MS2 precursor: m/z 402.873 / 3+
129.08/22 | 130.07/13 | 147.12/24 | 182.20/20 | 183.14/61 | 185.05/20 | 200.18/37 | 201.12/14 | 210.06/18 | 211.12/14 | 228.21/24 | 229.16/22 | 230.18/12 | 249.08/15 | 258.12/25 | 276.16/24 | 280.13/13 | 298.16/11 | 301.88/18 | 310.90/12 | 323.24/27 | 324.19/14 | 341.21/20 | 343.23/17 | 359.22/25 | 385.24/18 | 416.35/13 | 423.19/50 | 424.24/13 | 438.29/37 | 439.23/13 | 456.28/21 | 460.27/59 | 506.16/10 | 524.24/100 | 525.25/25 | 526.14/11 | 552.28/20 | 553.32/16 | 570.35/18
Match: QVLDNLTM(ox)EK (0.99)
Formula: C50H87N13O19S
Calculated mass: 1205.5962 Da
Share of listed intensity explained: 51%
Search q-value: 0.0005
From protein: Keratin, type I cytoskeletal 9 (KRT9, P35527)
Protein positions: 262-271
Taxon: Homo sapiens
Precursor neutral mass: 1205.597 Da
Peaks accounted for: y1 147.12 | y2 276.16 | y3 423.19 | y4 524.24 | b2 228.21 | b3 341.21 | b4 456.28 | b5 570.35 | y1-H2O 129.08 | y2-H2O 258.12 | b3-H2O 323.24 | b4-H2O 438.29 | b5-H2O 552.28 | a2 200.18 | y3 isotope 424.24 | y4 isotope 525.25

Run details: Taxonomy: Homo sapiens. Conditions of this sample: material: neuron-derived exosomes from blood plasma; clinical group: Parkinson disease; extract: L1CAM immunocapture, S-trap tryptic digest. Proteins were cut into peptides with trypsin. Note that the data were acquired on Orbitrap Fusion with HCD fragmentation. The fragment scans are low resolution (about ±0.5 m/z).